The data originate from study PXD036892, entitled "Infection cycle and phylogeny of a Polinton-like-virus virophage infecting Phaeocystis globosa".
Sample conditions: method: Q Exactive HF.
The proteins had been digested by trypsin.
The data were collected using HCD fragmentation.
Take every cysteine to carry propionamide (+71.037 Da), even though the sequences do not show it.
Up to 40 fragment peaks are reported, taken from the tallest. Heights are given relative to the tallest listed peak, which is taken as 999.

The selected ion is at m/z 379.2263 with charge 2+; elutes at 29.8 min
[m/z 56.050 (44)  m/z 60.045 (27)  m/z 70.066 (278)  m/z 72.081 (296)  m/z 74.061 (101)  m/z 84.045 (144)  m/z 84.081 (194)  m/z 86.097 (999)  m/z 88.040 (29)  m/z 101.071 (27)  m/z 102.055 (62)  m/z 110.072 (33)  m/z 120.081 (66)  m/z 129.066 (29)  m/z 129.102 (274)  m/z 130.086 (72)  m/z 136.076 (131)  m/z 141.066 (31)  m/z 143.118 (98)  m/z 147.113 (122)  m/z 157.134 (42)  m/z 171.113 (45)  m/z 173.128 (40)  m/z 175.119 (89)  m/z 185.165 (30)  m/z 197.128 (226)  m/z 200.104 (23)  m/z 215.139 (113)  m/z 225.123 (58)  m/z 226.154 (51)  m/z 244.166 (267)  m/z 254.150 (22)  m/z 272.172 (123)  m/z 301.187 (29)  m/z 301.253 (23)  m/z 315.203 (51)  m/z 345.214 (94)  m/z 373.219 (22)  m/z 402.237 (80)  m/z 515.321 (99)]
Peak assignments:
60.045  imm. S
70.066  imm. P
84.045  imm. E-H2O
84.081  imm. K-NH3
86.097  imm. L/I
102.055  a(1)
129.102  y(1)-H2O
130.086  y(1)-NH3
147.113  y(1)
215.139  a(2)
225.123  b(2)-H2O
226.154  y(2)-H2O
244.166  y(2)
315.203  y(3)
402.237  y(4)
515.321  y(5)
Match: ELLSAPK
Reliability: 99%
Alternatives: none close
Molecular formula: C34H60N8O11
Theoretical neutral mass: 756.4382 Da
Mass error: -0.1 ppm
Explained intensity: 63%
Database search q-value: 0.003
Precursor neutral mass: 756.438 Da